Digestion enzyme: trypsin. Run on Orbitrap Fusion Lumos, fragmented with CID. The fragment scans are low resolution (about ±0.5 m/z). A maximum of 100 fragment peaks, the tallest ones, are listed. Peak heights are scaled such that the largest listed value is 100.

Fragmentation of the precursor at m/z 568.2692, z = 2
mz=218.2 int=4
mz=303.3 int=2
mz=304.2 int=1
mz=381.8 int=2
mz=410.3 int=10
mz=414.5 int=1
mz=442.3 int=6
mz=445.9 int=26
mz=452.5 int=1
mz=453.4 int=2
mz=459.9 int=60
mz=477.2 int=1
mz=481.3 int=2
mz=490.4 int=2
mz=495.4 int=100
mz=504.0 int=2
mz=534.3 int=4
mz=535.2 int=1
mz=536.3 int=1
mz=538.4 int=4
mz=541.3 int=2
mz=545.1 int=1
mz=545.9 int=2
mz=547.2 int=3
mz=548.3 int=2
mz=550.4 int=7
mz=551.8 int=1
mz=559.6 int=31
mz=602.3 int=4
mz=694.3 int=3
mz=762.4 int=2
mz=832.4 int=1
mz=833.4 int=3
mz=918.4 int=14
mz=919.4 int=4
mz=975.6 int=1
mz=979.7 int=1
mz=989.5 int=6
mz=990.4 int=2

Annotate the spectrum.
218.2 y2 +AQ | 534.3 y5 +C[Carbamidomethyl]GV | 694.3 y6 +C[Carbamidomethyl] | 442.3 b1 +[TMTpro]-H | 602.3 b2 +C[Carbamidomethyl] | 410.3 b4(2+) +C[Carbamidomethyl]G | 918.4 b5 +V | 459.9 b5(2+) | 989.5 b6 +A | 495.4 b6(2+) | 559.6 prec-18(2+) | 535.2 y5 M+1 | 919.4 b5 M+1 | 990.4 b6 M+1

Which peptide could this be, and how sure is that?
[TMTpro]-HC[Carbamidomethyl]C[Carbamidomethyl]GVAQ (confidence 99%)

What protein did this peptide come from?
AH receptor-interacting protein (AIP, O00170), residues 120 to 126.

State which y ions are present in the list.
y2, y5 and y6.

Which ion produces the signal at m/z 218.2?
At m/z 218.2: y2, corresponding to the last 2 residues (AQ), charge 1+.

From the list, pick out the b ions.
b1, b2, b4, b5 and b6.